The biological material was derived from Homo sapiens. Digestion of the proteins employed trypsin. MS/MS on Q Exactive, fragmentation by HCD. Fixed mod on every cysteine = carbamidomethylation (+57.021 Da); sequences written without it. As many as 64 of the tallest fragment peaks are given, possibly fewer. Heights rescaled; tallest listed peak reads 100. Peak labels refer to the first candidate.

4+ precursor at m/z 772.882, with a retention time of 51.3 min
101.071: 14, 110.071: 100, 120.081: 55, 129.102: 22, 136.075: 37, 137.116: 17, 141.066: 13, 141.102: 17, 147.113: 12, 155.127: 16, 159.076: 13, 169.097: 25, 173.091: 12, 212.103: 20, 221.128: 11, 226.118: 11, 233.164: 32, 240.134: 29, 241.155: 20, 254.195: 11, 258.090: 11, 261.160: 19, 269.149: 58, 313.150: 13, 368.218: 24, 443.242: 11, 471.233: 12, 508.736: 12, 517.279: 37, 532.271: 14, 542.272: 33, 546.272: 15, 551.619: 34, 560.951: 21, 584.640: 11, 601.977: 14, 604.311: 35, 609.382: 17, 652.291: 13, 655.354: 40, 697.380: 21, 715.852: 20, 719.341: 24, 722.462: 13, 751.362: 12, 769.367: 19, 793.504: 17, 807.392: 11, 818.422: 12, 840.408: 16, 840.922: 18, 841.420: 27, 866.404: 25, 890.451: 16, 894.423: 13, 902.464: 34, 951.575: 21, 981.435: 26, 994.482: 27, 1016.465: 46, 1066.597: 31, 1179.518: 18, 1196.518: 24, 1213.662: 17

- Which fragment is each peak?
  147.113	y1 +K
517.279	y4 +PCL
604.311	y5 +S
719.341	y6 +D
866.404	y7 +F
981.435	y8 +D
1196.518	y10 +SQ
471.233	b4
542.272	b5 +A
655.354	b6 +I
715.852	b13(2+)
840.922	b15(2+) +LH
560.951	b15(3+)
890.451	b16(2+) +V
129.102	y1-18
443.242	a4
101.071	imm(Q)
110.071	imm(H)
120.081	imm(F)
136.075	imm(Y)
841.420	b15(2+) M+1

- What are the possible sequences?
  {"LGYHAIPSMSHVHLHVISQDFDSPCLK": 0.99}

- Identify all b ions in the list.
  b4, b5, b6, b13, b15 and b16.

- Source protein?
  Aprataxin (APTX, Q7Z2E3), residues 262 to 288.

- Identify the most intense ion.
  The m/z 110.071 peak is imm(H), meaning the immonium ion of histidine.